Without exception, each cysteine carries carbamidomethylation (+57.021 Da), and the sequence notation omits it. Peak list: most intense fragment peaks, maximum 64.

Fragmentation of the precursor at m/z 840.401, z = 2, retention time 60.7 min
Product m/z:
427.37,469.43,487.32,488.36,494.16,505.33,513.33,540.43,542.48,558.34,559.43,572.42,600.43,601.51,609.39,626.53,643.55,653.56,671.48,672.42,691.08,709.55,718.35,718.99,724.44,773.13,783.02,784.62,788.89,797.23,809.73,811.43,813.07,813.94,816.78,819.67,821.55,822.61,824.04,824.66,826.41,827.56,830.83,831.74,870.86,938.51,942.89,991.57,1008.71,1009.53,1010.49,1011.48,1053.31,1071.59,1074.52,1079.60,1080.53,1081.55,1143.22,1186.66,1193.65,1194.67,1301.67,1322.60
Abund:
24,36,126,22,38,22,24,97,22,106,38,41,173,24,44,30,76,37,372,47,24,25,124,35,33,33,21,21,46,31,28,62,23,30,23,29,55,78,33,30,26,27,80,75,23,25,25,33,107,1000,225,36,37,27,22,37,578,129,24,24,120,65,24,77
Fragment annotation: 609.39 -> y5, 724.44 -> y6, 811.43 -> y7, 1009.53 -> y9, 505.33 -> y9^2, 1080.53 -> y10, 1193.65 -> y11, 1322.60 -> y12, 718.35 -> y13^2, 487.32 -> b4, 600.43 -> b5, 671.48 -> b6, 1071.59 -> b10, 1186.66 -> b11, 1301.67 -> b12, 991.57 -> y9-H2O, 469.43 -> b4-H2O, 653.56 -> b6-H2O, 938.51 -> b9-H2O, 572.42 -> a5, 643.55 -> a6, 488.36 -> b4 M+1, 601.51 -> b5 M+1, 672.42 -> b6 M+1, 1010.49 -> y9 M+1, 1081.55 -> y10 M+1, 1194.67 -> y11 M+1
First choice: MILEIAPTSDN[+0.9840]DFGR
Reliability: firm, 99%
PTMs: deamidation on N11
Cleavages seen: 10 of 14
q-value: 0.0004
Neutral mass: 1678.787 Da

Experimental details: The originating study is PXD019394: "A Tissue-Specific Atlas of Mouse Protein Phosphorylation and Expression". In terms of species, the sample is from Mus musculus. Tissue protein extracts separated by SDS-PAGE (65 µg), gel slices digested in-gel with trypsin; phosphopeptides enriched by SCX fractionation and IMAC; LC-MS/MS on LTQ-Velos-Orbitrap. The sample was digested using trypsin. Fragmentation method: CID. Expect fragment mass errors of up to 0.5 m/z.